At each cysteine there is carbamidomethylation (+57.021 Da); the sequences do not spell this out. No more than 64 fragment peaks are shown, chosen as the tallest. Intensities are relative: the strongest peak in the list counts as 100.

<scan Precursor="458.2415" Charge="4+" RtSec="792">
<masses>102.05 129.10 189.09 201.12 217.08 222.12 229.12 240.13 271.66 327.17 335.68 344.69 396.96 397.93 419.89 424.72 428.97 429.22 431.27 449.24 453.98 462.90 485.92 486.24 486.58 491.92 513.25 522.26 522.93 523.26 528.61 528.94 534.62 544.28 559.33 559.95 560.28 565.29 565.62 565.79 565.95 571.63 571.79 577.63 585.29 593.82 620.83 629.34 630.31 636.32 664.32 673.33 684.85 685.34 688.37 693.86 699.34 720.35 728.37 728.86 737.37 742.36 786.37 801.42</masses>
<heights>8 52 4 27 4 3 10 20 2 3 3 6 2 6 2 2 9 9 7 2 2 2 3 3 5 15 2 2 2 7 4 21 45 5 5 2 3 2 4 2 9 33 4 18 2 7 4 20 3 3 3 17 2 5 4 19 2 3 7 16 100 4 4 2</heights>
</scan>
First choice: VEKSEAVRQDEQQRK
Match confidence: very high
Could also be: -
Elemental formula: C74H128N26O28 | Monoisotopic mass: 1828.9391 Da | Mass error: -1.2 ppm | Explained intensity: 68% | From protein: Ribosome-binding protein 1 (RRBP1, Q9P2E9) | Precursor neutral mass: 1828.937 Da | Order taken from the database: R8-D10, Q13-K15
Peak labels: 102.05 is E immonium; 129.10 is y1-H2O; 189.09 is int(SE-CO); 201.12 is a2; 217.08 is int(SE); 229.12 is b2; 271.66 is y4-NH3^2; 335.68 is y5-H2O^2; 344.69 is y5^2; 419.89 is y10^3; 431.27 is y3; 453.98 is precursor-NH3^4; 462.90 is y11^3; 491.92 is y12^3; 534.62 is y13^3; 544.28 is y8^2; 559.33 is y4; 571.79 is b10^2; 577.63 is y14^3; 593.82 is y9^2; 620.83 is y10-NH3^2; 629.34 is y10^2; 636.32 is b11^2; 684.85 is y11-H2O^2; 685.34 is y11-NH3^2; 688.37 is y5; 693.86 is y11^2; 728.37 is y12-H2O^2; 728.86 is y12-NH3^2; 737.37 is y12^2; 786.37 is y6-NH3; 801.42 is y13^2

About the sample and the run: Sample species: Homo sapiens. The fragmentation method was HCD.